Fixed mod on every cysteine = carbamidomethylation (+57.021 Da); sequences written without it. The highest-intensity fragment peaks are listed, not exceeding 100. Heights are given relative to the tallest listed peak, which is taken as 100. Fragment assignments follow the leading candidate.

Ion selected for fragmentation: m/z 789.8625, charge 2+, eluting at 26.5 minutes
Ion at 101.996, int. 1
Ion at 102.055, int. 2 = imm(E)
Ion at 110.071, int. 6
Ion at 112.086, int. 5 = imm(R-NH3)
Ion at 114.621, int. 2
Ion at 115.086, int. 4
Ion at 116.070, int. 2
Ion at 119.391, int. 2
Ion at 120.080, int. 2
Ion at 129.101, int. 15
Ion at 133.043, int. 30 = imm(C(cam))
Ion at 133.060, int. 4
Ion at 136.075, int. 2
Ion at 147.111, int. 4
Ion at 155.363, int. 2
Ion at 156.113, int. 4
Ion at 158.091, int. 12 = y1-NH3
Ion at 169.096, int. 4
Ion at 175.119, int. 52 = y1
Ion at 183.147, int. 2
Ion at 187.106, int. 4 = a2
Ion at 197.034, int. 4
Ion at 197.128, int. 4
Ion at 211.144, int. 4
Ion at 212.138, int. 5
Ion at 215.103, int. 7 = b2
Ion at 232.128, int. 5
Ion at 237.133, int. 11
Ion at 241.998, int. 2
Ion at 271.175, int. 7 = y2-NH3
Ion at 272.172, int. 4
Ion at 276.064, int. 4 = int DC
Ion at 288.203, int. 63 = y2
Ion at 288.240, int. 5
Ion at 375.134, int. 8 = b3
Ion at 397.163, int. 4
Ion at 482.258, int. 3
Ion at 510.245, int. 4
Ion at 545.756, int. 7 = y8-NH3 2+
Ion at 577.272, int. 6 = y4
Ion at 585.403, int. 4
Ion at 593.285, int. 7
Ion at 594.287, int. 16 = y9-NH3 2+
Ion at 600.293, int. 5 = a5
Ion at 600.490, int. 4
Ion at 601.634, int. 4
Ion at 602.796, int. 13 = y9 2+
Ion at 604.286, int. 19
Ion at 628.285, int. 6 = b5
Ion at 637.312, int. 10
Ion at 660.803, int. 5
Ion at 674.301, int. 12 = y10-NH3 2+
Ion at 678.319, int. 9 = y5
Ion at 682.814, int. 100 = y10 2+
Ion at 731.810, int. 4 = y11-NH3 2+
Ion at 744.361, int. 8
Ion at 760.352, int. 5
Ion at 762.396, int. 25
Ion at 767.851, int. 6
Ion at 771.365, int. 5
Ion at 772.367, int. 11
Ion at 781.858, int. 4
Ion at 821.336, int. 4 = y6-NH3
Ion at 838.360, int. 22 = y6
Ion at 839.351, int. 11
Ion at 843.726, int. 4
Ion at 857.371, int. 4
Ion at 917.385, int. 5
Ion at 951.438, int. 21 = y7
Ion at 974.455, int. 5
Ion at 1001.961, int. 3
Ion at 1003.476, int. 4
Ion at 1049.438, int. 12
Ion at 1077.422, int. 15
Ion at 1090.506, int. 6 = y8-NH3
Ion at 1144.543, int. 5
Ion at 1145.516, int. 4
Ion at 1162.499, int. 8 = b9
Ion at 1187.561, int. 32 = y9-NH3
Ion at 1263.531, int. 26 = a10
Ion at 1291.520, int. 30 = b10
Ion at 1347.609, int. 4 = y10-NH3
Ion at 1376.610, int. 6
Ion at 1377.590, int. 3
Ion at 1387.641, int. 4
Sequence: VDCPRLCTCEIR
How sure: near certain, 99%
Precursor error: -0.5 ppm; Share of listed intensity explained: 63%; Bond coverage: 9 of 11; Residues the ladder does not order: V1-D2, P4-R5

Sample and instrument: Peptide fragmentation: HCD. The peptides are synthetic standards.